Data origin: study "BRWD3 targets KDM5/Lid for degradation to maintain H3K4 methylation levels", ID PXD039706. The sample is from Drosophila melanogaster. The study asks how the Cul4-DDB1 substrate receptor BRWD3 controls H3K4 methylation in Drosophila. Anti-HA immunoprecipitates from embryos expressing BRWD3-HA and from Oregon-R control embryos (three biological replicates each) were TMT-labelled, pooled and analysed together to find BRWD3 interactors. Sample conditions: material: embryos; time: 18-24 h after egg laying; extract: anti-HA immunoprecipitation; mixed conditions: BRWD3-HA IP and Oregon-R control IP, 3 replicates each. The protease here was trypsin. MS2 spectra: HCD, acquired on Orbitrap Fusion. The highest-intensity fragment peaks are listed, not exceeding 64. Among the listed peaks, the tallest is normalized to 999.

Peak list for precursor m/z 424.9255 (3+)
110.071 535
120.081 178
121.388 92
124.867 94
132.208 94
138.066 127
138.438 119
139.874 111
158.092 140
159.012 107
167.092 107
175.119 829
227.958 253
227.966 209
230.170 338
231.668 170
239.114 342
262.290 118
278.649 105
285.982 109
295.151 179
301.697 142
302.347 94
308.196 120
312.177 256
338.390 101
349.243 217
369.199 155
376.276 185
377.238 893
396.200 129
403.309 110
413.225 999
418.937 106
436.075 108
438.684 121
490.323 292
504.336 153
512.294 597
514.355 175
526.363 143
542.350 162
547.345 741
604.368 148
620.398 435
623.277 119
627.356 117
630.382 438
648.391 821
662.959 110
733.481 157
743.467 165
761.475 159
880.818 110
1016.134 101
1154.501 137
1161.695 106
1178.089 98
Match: [TMT6plex]-FIGTLVTHR
Confidence in the match: 99%
Formula: C56[13C]4H98N15[15N]O14
Precursor error: -0.5 ppm
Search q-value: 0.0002
Taxon: Drosophila melanogaster
Neutral mass: 1271.755 Da
Stretches of unproven order: none
Interpreted peaks: 110.07 H immonium, 120.08 F immonium, 158.09 y(1)-NH3, 175.12 y(1), 230.17 intact tag, 239.11 int. TH, 295.15 y(2)-NH3, 312.18 y(2), 349.24 a(1), 377.24 b(1), 396.20 y(3)-NH3, 413.23 y(3), 490.32 b(2), 512.29 y(4), 547.35 b(3), 620.40 a(4), 630.38 b(4)-H2O, 648.39 b(4), 733.48 a(5), 743.47 b(5)-H2O, 761.48 b(5)